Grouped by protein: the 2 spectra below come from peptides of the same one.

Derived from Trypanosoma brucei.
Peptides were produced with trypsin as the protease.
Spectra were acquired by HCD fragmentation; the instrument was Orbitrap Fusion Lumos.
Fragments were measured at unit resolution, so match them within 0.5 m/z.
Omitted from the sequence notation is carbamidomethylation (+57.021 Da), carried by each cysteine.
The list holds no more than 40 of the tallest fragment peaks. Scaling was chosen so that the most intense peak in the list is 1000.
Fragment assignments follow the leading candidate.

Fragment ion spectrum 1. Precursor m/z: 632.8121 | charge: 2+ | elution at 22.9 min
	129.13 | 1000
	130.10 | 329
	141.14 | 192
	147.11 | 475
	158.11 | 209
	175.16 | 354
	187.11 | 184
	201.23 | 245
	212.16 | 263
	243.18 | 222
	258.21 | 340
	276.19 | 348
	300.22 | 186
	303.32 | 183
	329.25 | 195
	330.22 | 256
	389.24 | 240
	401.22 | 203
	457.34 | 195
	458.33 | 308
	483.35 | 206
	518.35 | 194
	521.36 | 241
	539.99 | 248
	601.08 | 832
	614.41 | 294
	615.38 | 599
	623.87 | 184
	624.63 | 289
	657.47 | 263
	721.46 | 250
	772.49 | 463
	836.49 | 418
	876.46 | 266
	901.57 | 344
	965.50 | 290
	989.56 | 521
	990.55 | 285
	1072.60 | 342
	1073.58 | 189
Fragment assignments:
y1 147.11
y3 389.24
y4 518.35
y9 989.56
b5^2 303.32
b8 876.46
y1-18 129.13
b2-18 258.21
b3-18 329.25
b3-17 330.22
b4-18 458.33
y2 or b2 276.19
parent-18^2 623.87
y9+i 990.55
Proposed peptide: KM(ox)AEEAAELEK
Confidence: near certain

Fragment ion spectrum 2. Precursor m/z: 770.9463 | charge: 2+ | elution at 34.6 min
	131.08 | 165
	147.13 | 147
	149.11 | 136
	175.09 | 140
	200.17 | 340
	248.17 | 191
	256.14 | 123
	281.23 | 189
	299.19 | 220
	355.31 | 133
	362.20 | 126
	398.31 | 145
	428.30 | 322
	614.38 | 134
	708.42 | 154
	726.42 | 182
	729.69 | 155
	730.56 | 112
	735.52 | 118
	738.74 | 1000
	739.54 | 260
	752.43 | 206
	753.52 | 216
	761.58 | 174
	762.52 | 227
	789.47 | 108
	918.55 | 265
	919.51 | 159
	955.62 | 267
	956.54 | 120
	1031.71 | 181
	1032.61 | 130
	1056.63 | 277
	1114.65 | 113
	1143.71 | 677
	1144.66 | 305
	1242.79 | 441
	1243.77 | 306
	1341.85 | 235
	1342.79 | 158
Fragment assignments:
y1 175.09
y4 428.30
y6 614.38
y10 955.62
y11 1056.63
y12 1143.71
y13 1242.79
y14 1341.85
y15^2 735.52
b2 200.17
b3 299.19
b4 398.31
b3-18 281.23
y10+i 956.54
y12+i 1144.66
y13+i 1243.77
y14+i 1342.79
Proposed peptide: AKVVSTGGNISVPVGR
Confidence: near certain

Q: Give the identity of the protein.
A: ATP synthase subunit beta, mitochondrial (Tb427.03.1380, Q9GPE9).

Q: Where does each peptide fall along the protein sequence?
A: AKVVSTGGNISVPVGR (100-115), KMAEEAAELEK (498-508).

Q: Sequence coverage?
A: That is 27 of 519 residues, so 5%.